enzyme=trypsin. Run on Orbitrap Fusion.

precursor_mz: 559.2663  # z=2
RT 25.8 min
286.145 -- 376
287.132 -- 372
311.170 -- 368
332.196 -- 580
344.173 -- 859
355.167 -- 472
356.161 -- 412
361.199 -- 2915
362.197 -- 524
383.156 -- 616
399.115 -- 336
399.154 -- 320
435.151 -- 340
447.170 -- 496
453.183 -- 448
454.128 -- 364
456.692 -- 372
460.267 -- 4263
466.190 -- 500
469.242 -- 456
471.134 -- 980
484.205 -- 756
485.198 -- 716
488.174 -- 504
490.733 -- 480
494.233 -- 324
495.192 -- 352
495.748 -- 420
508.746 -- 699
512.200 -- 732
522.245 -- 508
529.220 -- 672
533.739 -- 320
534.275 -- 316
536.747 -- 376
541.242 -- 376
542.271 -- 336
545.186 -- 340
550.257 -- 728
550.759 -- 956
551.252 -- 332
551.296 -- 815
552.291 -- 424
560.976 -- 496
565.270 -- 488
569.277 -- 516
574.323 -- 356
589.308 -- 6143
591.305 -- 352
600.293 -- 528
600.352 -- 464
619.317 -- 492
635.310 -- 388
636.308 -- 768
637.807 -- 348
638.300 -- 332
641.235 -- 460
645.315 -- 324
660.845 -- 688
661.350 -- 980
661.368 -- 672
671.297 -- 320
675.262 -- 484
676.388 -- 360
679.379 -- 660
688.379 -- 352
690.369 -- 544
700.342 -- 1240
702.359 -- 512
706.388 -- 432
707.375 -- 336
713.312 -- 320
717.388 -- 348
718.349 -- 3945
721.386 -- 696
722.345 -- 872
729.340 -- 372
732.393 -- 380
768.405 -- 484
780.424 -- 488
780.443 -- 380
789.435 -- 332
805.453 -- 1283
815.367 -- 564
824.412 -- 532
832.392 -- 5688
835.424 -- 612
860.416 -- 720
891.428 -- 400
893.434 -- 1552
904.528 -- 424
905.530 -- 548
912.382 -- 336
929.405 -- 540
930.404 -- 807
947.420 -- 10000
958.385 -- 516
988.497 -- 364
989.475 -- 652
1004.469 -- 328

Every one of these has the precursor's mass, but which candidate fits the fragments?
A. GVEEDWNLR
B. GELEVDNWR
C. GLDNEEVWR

Candidate C, GLDNEEVWR.

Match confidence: 0.99
Fragment matches: y2-NH3 (344.173) | y2 (361.199) | b4-NH3 (383.156) | y3 (460.267) | b5-NH3 (512.200) | y8-NH3++ (522.245) | b5 (529.220) | prec-H2O++ (550.257) | prec-NH3++ (550.759) | y4 (589.308) | b6-NH3 (641.235) | y5-H2O (700.342) | y5 (718.349) | y6-NH3 (815.367) | y6 (832.392) | y7-H2O (929.405) | y7-NH3 (930.404) | y7 (947.420)